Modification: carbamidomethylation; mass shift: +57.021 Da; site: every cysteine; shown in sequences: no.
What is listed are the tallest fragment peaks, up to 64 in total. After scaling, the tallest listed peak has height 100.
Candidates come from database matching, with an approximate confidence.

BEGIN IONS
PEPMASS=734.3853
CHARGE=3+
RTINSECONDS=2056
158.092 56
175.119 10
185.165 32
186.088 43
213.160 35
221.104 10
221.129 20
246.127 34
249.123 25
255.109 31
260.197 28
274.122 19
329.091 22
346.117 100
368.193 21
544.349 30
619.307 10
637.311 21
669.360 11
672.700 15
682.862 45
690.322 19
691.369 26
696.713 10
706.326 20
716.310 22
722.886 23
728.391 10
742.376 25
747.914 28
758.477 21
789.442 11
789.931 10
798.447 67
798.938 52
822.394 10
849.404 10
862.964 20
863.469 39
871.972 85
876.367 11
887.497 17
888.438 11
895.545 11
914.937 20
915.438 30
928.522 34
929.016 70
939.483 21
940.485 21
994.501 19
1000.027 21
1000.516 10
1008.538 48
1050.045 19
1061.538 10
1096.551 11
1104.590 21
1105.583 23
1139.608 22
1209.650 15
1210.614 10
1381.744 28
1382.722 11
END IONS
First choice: NACLFTINKEDHTLGNIIK - very strong
Mass error: +1.4 ppm
Intensity explained: 63%
Precursor neutral mass: 2200.134 Da
Matched peaks:
158.092 a2
186.088 b2
221.129 int(FT-CO)
246.127 int(CL-CO)
249.123 int(FT)
260.197 y2
274.122 int(CL)
329.091 b3-NH3
346.117 b3
544.349 y5
682.862 y12-NH3²⁺
691.369 y12²⁺
728.391 p-H2O³⁺
747.914 y13²⁺
758.477 y7
789.442 y14-H2O²⁺
789.931 y14-NH3²⁺
798.447 y14²⁺
849.404 b15-NH3²⁺
862.964 y15-H2O²⁺
863.469 y15-NH3²⁺
871.972 y15²⁺
895.545 y8
914.937 b16²⁺
915.438 b16²⁺+i
928.522 y16²⁺
929.016 y16²⁺+i
1000.027 y17-NH3²⁺
1008.538 y17²⁺
1139.608 y10
1381.744 y12

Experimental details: Sample organism: Homo sapiens. The sample: run type: fraction series; strain: MHCC97H; material: cells; health: hepatocellular carcinoma; method: Q Exactive, data-dependent LC-MS/MS; fraction: fraction 11. Fragmentation mode: HCD.